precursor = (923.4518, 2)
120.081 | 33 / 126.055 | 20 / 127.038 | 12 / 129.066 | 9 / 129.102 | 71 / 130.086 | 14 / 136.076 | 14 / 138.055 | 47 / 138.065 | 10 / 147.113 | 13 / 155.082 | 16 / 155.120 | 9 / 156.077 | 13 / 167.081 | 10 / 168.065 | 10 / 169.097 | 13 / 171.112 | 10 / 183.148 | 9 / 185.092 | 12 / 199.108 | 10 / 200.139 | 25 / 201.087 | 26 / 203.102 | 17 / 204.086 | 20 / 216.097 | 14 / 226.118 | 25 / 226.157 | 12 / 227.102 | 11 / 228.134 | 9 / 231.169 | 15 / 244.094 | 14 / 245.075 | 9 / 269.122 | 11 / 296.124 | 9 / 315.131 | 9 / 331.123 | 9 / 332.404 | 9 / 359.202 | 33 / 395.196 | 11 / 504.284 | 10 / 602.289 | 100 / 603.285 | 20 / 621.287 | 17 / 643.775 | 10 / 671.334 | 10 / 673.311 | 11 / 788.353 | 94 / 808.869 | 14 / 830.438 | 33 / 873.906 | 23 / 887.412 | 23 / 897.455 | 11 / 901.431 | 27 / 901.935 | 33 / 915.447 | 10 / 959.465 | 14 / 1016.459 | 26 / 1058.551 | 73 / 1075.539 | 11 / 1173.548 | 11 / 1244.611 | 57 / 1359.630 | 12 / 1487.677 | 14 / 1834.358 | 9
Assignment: TTRQDADVEREAENLV
Confidence: high, 99%
Other candidates: none
Mods: none
Chemical formula: C74H124N24O31
Monoisotopic mass: 1844.8864 Da
Explained intensity: 41%
Observed mass: 1844.889 Da
Residues whose order the peaks leave open: A6-D7, R10-N14, L15-V16
Annotated peaks:
  231.169 y2
  830.438 y7
  959.465 y8
  1058.551 y9
  1244.611 y11
  1359.630 y12
  1487.677 y13
  203.102 b2
  359.202 b3
  602.289 b5
  788.353 b7
  887.412 b8
  1016.459 b9
  185.092 b2-18
  315.131 int. QDA

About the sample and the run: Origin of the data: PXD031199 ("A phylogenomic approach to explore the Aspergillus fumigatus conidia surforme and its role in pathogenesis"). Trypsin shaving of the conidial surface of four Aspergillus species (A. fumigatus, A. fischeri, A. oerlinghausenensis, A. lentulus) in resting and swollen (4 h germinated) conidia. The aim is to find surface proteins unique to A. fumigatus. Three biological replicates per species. Conditions of this sample: material: conidial surface peptides (trypsin shaving); medium: potato dextrose agar. For digestion, trypsin was used. The mass spectrometer was Q Exactive HF.